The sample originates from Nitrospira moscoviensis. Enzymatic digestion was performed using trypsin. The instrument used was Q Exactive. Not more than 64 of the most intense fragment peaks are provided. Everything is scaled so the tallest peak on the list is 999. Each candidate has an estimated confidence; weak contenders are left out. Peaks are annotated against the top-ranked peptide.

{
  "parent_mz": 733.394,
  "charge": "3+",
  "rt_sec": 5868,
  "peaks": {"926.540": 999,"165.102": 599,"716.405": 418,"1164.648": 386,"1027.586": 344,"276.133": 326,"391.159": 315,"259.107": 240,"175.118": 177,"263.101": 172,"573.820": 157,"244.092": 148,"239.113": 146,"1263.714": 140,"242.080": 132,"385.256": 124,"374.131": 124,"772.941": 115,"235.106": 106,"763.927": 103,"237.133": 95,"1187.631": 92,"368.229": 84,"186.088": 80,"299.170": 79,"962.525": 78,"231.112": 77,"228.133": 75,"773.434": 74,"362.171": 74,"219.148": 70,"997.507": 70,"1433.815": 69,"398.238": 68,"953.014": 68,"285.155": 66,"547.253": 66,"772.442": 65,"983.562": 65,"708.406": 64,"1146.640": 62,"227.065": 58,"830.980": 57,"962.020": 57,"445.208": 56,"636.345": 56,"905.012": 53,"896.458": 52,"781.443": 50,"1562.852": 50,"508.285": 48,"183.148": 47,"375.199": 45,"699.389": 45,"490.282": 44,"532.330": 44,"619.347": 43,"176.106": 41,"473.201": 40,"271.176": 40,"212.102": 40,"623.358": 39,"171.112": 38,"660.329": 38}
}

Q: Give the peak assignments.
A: 171.112 (int GL), 175.118 (y1), 186.088 (int QG), 228.133 (int VQ), 235.106 (int SF), 237.133 (int VH), 239.113 (int HT), 244.092 (int QD), 259.107 (b2-NH3), 263.101 (int DF), 271.176 (y2-NH3), 276.133 (b2), 285.155 (int VQG), 299.170 (int QGL), 362.171 (int DFV), 368.229 (y3-NH3), 374.131 (b3-NH3), 375.199 (int FVQ), 385.256 (y3), 391.159 (b3), 398.238 (int VQGL), 573.820 (y10-H2O^2+), 619.347 (y5), 623.358 (y11-H2O^2+), 708.406 (y13-H2O^2+), 716.405 (y6), 772.442 (y14-H2O^2+), 772.941 (y14-H2O^2+ isotope), 781.443 (y14^2+), 830.980 (y15^2+), 926.540 (y8), 953.014 (y17-H2O^2+), 962.020 (y17^2+), 962.525 (y17^2+ isotope), 1027.586 (y9), 1146.640 (y10-H2O), 1164.648 (y10), 1263.714 (y11), 1433.815 (y13)

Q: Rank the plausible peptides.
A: FQDFVQGLVHTPLPSFPLR - 99%

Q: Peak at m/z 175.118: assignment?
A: The signal at m/z 175.118 corresponds to y1, namely the last residue (R), charge 1+.

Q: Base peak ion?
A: The peak at m/z 926.540 is y8: the last 8 residues (PLPSFPLR), charge 1+.

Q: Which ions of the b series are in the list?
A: b2 and b3.

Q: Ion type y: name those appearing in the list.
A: y1, y3, y5, y6, y8, y9, y10, y11, y13, y14, y15 and y17.